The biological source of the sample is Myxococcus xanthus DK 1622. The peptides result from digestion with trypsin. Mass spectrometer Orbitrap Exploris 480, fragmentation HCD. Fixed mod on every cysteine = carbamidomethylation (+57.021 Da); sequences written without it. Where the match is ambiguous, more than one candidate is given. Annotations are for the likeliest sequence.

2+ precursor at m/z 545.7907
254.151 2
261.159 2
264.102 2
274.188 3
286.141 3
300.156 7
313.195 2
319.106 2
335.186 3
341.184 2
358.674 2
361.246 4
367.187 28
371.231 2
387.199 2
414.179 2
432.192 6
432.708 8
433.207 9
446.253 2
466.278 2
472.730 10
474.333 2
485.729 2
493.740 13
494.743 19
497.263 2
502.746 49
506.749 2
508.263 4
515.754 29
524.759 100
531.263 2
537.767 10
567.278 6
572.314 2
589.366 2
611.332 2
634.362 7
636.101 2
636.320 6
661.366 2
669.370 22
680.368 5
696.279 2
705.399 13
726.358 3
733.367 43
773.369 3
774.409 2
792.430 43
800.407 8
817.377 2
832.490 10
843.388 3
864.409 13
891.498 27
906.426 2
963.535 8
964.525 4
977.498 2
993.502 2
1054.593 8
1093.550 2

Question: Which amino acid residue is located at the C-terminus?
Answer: Arginine, R.

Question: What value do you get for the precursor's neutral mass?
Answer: 1089.567 Da. Working: subtract the proton mass 1.00728 from the m/z, then multiply by 2.

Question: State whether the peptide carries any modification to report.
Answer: Yes, report oxidation on M7.

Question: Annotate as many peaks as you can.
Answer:
- 274.188: y2
- 335.186: y6-CH4SO²⁺
- 358.674: y6-NH3²⁺
- 367.187: y6²⁺
- 432.708: y7²⁺
- 572.314: y5-CH4SO
- 636.320: y5
- 669.370: y6-CH4SO
- 733.367: y6
- 800.407: y7-CH4SO
- 864.409: y7
- 977.498: y8

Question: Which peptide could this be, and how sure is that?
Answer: ILMPQSM[Oxidation]VR
Assignment confidence: high, 99%
Not ruled out: nothing close